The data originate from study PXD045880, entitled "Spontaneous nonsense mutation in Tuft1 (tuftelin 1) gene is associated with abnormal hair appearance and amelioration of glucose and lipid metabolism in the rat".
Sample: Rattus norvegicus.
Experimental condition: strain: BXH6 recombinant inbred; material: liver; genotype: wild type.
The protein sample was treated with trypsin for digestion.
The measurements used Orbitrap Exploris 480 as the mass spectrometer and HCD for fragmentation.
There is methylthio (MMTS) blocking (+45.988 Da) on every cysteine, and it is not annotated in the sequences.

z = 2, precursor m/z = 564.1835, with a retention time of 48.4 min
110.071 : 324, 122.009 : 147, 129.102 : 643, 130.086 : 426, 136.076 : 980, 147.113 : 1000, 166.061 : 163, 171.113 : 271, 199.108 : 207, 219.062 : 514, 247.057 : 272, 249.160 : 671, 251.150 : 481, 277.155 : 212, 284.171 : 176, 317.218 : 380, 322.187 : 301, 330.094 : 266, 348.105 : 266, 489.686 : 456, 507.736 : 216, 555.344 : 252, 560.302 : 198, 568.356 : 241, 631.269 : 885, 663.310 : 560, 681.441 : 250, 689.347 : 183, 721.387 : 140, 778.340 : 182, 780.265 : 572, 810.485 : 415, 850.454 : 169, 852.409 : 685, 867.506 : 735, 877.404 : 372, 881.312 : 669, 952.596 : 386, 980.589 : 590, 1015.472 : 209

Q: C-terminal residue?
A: Lysine (K).

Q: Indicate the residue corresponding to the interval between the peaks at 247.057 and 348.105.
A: Difference 101.048, in line with threonine (T) (residue mass 101.048).

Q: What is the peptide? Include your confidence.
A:
* CPTCPTCHK | near certain, 99%

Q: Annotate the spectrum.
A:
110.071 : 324 imm H, 122.009 : 147 a1, 129.102 : 643 y1-H2O, 130.086 : 426 y1-NH3, 136.076 : 980 ?, 147.113 : 1000 y1, 166.061 : 163 ?, 171.113 : 271 ?, 199.108 : 207 ?, 219.062 : 514 a2, 247.057 : 272 b2, 249.160 : 671 ?, 251.150 : 481 ?, 277.155 : 212 ?, 284.171 : 176 y2, 317.218 : 380 ?, 322.187 : 301 ?, 330.094 : 266 b3-H2O, 348.105 : 266 b3, 489.686 : 456 y8²⁺, 507.736 : 216 ?, 555.344 : 252 ?, 560.302 : 198 ?, 568.356 : 241 ?, 631.269 : 885 y5, 663.310 : 560 ?, 681.441 : 250 ?, 689.347 : 183 ?, 721.387 : 140 ?, 778.340 : 182 ?, 780.265 : 572 y6, 810.485 : 415 ?, 850.454 : 169 ?, 852.409 : 685 ?, 867.506 : 735 ?, 877.404 : 372 ?, 881.312 : 669 y7, 952.596 : 386 ?, 980.589 : 590 ?, 1015.472 : 209 ?
Probably co-isolated: RVLQALEGLK, charge 2, m/z 563.85; its peaks: 317.218 (y3); 568.356 (b5); 681.441 (b6); 810.485 (b7); 867.506 (b8); 980.589 (b9)